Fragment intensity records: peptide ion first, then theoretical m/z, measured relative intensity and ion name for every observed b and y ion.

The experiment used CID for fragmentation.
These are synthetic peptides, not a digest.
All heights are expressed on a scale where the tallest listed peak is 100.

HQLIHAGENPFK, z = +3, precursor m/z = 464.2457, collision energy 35
147.11		5 "y1"
266.12		15 "b2"
294.18		3 "y2"
315.18		100 "b5^2+"
350.70		29 "b6^2+"
379.21		25 "b3"
381.69		4 "y7^2+"
391.23		11 "y3"
443.73		11 "b8^2+"
450.22		28 "y8^2+"
492.29		67 "b4"
500.75		82 "b9^2+"
505.28		10 "y4"
506.76		6 "y9^2+"
549.28		33 "b10^2+"
563.31		24 "y10^2+"
622.81		28 "b11^2+"
627.34		37 "y11^2+"
629.35		11 "b5"
634.32		6 "y5"
691.34		53 "y6"
700.39		2 "b6"
762.38		75 "y7"
899.44		5 "y8"
1000.50		3 "b9"
1012.52		1 "y9"

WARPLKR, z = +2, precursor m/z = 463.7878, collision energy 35
175.12		42 "y1"
258.12		3 "b2"
303.21		1 "y2"
335.23		3 "y5^2+"
370.75		5 "y6^2+"
376.73		1 "b6^2+"
414.22		21 "b3"
416.30		3 "y3"
513.35		31 "y4"
624.36		4 "b5"
752.46		100 "b6"

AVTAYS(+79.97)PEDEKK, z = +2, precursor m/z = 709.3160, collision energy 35
272.16		11 "b3"
275.21		15 "y2"
343.20		14 "b4"
373.19		3 "y6^2+"
404.25		23 "y3"
456.69		2 "y7^2+"
506.26		11 "b5"
519.28		15 "y4"
538.22		9 "y8^2+"
573.74		25 "y9^2+"
624.26		99 "y10^2+"
636.26		19 "b11^2+"
648.32		11 "y5"
673.26		18 "b6"
745.37		100 "y6"
770.31		2 "b7"
899.35		1 "b8"
912.37		34 "y7"
1014.38		9 "b9"
1075.43		27 "y8"
1143.42		8 "b10"
1146.47		15 "y9"
1247.52		8 "y10"
1271.52		5 "b11"

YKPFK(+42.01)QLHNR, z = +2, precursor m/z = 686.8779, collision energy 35
289.16		3 "y2"
292.17		5 "b2"
419.24		1 "y6^2+"
426.22		6 "y3"
492.77		1 "y7^2+"
539.30		3 "y4"
541.30		100 "y8^2+"
542.80		1 "b8^2+"
605.35		4 "y9^2+"
667.36		5 "y5"
837.47		4 "y6"
947.53		3 "b7"
984.54		2 "y7"
1081.59		41 "y8"
1084.59		4 "b8"
1198.64		2 "b9"

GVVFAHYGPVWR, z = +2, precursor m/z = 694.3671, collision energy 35
256.17		7 "b3"
361.20		6 "y2"
403.23		4 "b4"
457.74		30 "y7^2+"
474.27		10 "b5"
493.25		9 "y8^2+"
557.32		30 "y4"
566.79		52 "y9^2+"
607.31		2 "b11^2+"
611.33		37 "b6"
614.34		95 "y5"
616.32		49 "y10^2+"
665.86		4 "y11^2+"
774.39		55 "b7"
777.40		89 "y6"
831.41		24 "b8"
914.46		100 "y7"
928.47		1 "b9"
985.50		37 "y8"
1027.54		13 "b10"
1132.57		23 "y9"
1213.62		17 "b11"
1231.64		3 "y10"

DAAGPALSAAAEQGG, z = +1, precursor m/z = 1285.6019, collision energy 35
483.22		2 "b6"
532.24		3 "y6"
596.30		8 "b7"
603.27		7 "y7"
683.34		7 "b8"
690.31		20 "y8"
754.37		15 "b9"
803.39		9 "y9"
825.41		35 "b10"
896.45		57 "b11"
971.48		24 "y11"
1025.49		80 "b12"
1028.50		57 "y12"
1099.54		28 "y13"
1153.55		100 "b13"
1170.57		4 "y14"
1210.57		55 "b14"

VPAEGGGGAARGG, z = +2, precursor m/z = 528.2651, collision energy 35
197.13		4 "b2"
268.17		3 "b3"
289.16		1 "y3"
360.20		3 "y4"
397.21		7 "b4"
430.20		2 "y11^2+"
431.24		2 "y5"
454.23		2 "b5"
462.24		5 "b11^2+"
478.73		100 "y12^2+"
488.26		3 "y6"
545.28		5 "y7"
602.30		11 "y8"
659.32		33 "y9"
696.33		1 "b9"
788.36		18 "y10"
859.40		20 "y11"
956.45		3 "y12"

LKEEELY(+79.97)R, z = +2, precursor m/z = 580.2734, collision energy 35
175.12		2 "y1"
242.19		29 "b2"
371.23		25 "b3"
371.70		1 "b6^2+"
418.15		20 "y2"
500.27		13 "b4"
523.73		70 "y7^2+"
531.23		48 "y3"
629.31		11 "b5"
660.28		12 "y4"
742.40		10 "b6"
789.32		33 "y5"
918.36		100 "y6"
985.43		6 "b7"
1046.46		1 "y7"

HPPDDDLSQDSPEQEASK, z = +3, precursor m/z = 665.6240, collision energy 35
217.62		3 "y4^2+"
234.14		8 "y2"
235.12		3 "b2"
305.18		6 "y3"
394.69		29 "y7^2+"
395.67		23 "b7^2+"
434.22		9 "y4"
438.21		24 "y8^2+"
439.19		15 "b8^2+"
495.72		11 "y9^2+"
503.22		14 "b9^2+"
559.75		26 "y10^2+"
560.73		33 "b10^2+"
562.28		9 "y5"
603.27		14 "y11^2+"
604.25		100 "b11^2+"
652.77		5 "b12^2+"
659.81		6 "y12^2+"
677.25		9 "b6"
691.33		5 "y6"
717.29		6 "b13^2+"
774.84		11 "y14^2+"
781.32		5 "b14^2+"
788.38		65 "y7"
790.34		33 "b7"
845.84		9 "b15^2+"
875.41		27 "y8"
877.37		21 "b8"
880.88		3 "y16^2+"
881.36		23 "b16^2+"
924.88		15 "b17^2+"
929.40		3 "y17^2+"
990.44		26 "y9"
1005.43		6 "b9"
1120.45		8 "b10"
1207.49		14 "b11"

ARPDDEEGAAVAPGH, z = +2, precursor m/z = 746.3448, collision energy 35
310.15		35 "y3"
311.67		5 "y7^2+"
381.19		12 "y4"
440.23		6 "b4"
471.20		2 "b9^2+"
480.26		2 "y5"
506.72		2 "b10^2+"
551.29		5 "y6"
555.25		8 "b5"
556.25		6 "b11^2+"
584.25		5 "y12^2+"
591.77		2 "b12^2+"
622.33		2 "y7"
632.78		9 "y13^2+"
640.30		12 "b13^2+"
668.81		4 "b14^2+"
679.35		9 "y8"
684.29		12 "b6"
710.83		11 "y14^2+"
813.34		4 "b7"
870.36		1 "b8"
937.44		5 "y10"
941.40		8 "b9"
1012.43		7 "b10"
1052.46		2 "y11"
1111.50		34 "b11"
1182.54		100 "b12"
1264.54		6 "y13"
1336.61		9 "b14"

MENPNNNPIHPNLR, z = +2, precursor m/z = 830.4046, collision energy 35
288.20		1 "y2"
375.13		2 "b3"
402.25		2 "y3"
480.77		2 "y8^2+"
499.30		100 "y4"
537.79		1 "y9^2+"
586.23		3 "b5"
594.82		2 "y10^2+"
636.36		42 "y5"
643.34		44 "y11^2+"
700.27		49 "b6"
749.44		3 "y6"
764.88		4 "y13^2+"
814.31		9 "b7"
846.49		39 "y7"
960.54		12 "y8"
1024.45		7 "b9"
1074.58		5 "y9"
1161.51		65 "b10"
1188.62		2 "y10"
1285.68		5 "y11"
1485.69		4 "b13"

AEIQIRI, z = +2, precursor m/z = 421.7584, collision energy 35
132.10		5 "y1"
201.09		56 "b2"
288.20		26 "y2"
314.17		24 "b3"
321.72		73 "y5^2+"
356.21		59 "b6^2+"
386.24		4 "y6^2+"
401.29		35 "y3"
442.23		9 "b4"
529.35		71 "y4"
555.31		12 "b5"
642.43		100 "y5"
711.41		29 "b6"

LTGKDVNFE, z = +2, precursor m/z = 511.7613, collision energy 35
148.06		13 "y1"
200.63		1 "b4^2+"
215.14		27 "b2"
295.13		46 "y2"
364.70		2 "b7^2+"
400.26		5 "b4"
404.70		2 "y7^2+"
409.17		13 "y3"
438.23		60 "b8^2+"
455.22		6 "y8^2+"
614.35		23 "b6"
623.27		2 "y5"
728.39		59 "b7"
751.36		2 "y6"
808.38		100 "y7"
875.46		59 "b8"
909.43		15 "y8"

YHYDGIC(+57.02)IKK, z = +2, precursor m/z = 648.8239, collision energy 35
275.21		3 "y2"
301.13		59 "b2"
388.29		2 "y3"
464.19		18 "b3"
548.32		7 "y4"
567.29		48 "y9^2+"
575.77		1 "b9^2+"
579.22		17 "b4"
636.24		1 "b5"
661.41		1 "y5"
718.43		28 "y6"
749.33		9 "b6"
833.45		26 "y7"
909.36		5 "b7"
996.52		100 "y8"
1022.44		16 "b8"
1150.54		9 "b9"